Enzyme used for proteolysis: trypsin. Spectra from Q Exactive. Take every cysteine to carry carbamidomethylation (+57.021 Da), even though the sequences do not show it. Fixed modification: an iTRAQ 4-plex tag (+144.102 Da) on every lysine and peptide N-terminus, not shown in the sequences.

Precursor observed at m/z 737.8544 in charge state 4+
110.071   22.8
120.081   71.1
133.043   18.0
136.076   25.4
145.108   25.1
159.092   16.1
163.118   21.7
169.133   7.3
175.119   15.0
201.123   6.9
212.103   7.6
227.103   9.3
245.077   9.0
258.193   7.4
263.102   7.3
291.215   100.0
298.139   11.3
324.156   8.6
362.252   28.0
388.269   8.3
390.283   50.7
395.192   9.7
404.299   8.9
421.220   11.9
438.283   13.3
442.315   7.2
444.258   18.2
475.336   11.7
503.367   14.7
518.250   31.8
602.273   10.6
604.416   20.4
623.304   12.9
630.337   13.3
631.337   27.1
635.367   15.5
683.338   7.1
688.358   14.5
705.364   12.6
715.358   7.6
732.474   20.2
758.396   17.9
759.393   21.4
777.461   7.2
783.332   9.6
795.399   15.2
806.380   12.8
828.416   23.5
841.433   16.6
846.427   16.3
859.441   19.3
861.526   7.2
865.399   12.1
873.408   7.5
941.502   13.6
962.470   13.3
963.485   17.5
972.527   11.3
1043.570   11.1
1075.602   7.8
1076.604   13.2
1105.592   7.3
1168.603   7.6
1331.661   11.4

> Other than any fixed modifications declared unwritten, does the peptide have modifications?
No modifications to list.

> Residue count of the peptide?
23 residues in total.

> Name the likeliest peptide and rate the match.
{"IGEWQTLACPPEALDCPACCLAK": 0.99}

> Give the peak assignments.
291.215 [y1]; 362.252 [y2]; 145.108 [whole tag]; 859.441 [b6]; 444.258 [b3]; 133.043 [immonium C(cam)]; 758.396 [b5]; 963.485 [y7]; 841.433 [b6-H2O]; 159.092 [immonium W]; 635.367 [y4]; 795.399 [y5]; 630.337 [b4]; 623.304 [internal PPEALD]; 475.336 [y3]; 972.527 [b7]; 298.139 [internal PEA]; 1043.570 [b8]; 395.192 [internal PPEA]; 324.156 [internal PPE]; 873.408 [y14^2]; 258.193 [b1]

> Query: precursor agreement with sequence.
Theoretical m/z 737.8559; mass error -2.0 ppm.

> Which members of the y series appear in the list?
y1, y2, y3, y4, y5, y7 and y14.

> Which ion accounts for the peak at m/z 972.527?
That's b7 at m/z 972.527, in other words the first 7 residues (IGEWQTL), charge 1+.